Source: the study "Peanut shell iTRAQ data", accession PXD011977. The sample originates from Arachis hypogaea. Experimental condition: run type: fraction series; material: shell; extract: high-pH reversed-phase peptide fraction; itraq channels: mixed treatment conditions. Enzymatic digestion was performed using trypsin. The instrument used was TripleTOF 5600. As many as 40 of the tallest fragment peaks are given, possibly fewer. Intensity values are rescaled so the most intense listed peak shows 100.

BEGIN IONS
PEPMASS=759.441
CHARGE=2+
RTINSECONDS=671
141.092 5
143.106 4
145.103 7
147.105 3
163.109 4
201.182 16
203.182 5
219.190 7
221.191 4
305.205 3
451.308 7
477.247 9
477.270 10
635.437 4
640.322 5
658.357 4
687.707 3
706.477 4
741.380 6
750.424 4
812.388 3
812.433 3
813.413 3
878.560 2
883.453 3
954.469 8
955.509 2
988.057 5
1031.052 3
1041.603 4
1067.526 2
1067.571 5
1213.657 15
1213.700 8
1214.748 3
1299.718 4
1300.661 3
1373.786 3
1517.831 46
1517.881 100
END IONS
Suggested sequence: [+304.2054]-GDYTAAALK[+304.2054]
Match confidence: secure, 99%
Mods: an iTRAQ 8-plex tag on the N-terminus and an iTRAQ 8-plex tag on K9
Formula: C54[13C]14H112N16[15N]2O20
Monoisotopic mass: 1516.8711 Da
Intensity explained: 45%
Measured neutral mass: 1516.867 Da
Matched peaks: 477.270 = b2, 635.437 = y3, 640.322 = b3, 706.477 = y4, 741.380 = b4, 750.424 = p-H2O(2+), 878.560 = y6, 883.453 = b6, 954.469 = b7, 1067.571 = b8, 1517.881 = p